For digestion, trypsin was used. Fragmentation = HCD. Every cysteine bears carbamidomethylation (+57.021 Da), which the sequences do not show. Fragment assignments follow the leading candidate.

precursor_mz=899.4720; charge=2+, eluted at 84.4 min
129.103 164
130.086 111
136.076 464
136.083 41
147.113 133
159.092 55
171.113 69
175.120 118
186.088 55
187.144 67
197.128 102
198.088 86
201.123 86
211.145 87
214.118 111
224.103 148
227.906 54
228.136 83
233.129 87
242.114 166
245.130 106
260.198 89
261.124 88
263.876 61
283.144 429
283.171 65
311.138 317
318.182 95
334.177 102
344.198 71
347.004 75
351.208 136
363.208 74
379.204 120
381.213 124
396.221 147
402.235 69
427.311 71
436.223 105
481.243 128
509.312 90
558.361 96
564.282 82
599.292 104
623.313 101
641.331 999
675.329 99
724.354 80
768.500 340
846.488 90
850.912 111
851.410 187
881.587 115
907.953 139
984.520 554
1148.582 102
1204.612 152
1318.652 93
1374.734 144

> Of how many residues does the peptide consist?
Length: 15 residues.

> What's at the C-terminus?
Lysine (K)

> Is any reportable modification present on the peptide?
No, none.

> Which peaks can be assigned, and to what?
y1-H2O	129.103
y1-NH3	130.086
immonium Y	136.076
y1	147.113
int LG	171.113
int VP	197.128
int GLG	228.136
int YP-CO	233.129
int PF	245.130
int YP	261.124
a2	283.144
b2	311.138
int YLG	334.177
int PFV	344.198
y3-H2O	363.208
y3	381.213
a3	396.221
b4	481.243
y5-H2O	623.313
y5	641.331
y8	984.520
y10	1204.612
y12	1374.734

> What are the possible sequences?
  FYLGLGYPFVPYSFK [99%]

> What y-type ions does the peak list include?
y1, y3, y5, y8, y10 and y12.